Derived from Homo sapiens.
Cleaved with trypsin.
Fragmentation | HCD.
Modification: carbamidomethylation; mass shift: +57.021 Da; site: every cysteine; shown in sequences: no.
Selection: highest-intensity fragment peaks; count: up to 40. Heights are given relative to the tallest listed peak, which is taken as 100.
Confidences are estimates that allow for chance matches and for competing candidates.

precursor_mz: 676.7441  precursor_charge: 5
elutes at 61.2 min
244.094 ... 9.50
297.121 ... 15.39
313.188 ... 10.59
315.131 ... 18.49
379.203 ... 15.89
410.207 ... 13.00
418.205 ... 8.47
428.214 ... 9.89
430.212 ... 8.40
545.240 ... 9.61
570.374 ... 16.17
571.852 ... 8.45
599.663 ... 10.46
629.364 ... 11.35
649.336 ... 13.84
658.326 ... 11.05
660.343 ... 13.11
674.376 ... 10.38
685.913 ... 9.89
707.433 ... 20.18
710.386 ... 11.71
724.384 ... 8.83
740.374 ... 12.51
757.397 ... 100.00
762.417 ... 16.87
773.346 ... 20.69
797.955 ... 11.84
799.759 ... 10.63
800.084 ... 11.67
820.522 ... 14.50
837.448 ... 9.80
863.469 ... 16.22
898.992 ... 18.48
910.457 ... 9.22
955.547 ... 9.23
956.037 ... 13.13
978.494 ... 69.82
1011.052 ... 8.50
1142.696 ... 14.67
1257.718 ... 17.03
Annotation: {"570.374": "y5", "707.433": "y6 +H", "820.522": "y7 +L", "1142.696": "y10 +GHK", "571.852": "y10^2", "1257.718": "y11 +N(+0.98)", "629.364": "y11^2", "685.913": "y12^2 +L", "797.955": "y14^2 +SH", "863.469": "y15^2 +M", "898.992": "y16^2 +A", "599.663": "y16^3", "244.094": "b2 +EN", "315.131": "b3 +A", "428.214": "b4 +L", "1011.052": "y18-NH3^2", "297.121": "b3-H2O", "410.207": "b4-H2O", "313.188": "int. AQL", "430.212": "int. VQMA"}
Hits: {"ENALVQMADGNQAQLAMSHLN(+0.98)GHKLHGKPIR": "highly likely"}
Calculated monoisotopic mass: 3378.7037 Da; Precursor mass error: -5.8 ppm; Intensity explained: 40%; Source protein: Polypyrimidine tract-binding protein 1 (PTBP1, P26599); Measured neutral mass: 3378.684 Da; Residues whose order the peaks leave open: E1-N2, V5-L15, S18-H19, G22-K24, G27-R31